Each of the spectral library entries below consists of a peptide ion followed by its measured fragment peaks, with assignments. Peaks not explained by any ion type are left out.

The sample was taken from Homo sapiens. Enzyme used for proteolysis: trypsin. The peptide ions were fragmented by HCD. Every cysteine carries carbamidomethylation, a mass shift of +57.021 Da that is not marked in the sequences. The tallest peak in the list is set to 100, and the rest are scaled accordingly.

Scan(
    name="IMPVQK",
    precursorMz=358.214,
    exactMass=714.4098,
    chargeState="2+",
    peaks=[(129.104, 29, "y1-H2O"), (147.114, 3, "y1"), (217.139, 81, "a2"), (236.151, 10, "y4++"), (245.134, 6, "b2"), (257.164, 27, "y2-H2O"), (258.145, 47, "y2-NH3"), (275.174, 32, "y2"), (325.191, 34, "int PVQ"), (374.242, 8, "y3"), (471.297, 100, "y4"), (602.333, 6, "y5")]
)
Assignment confidence: confident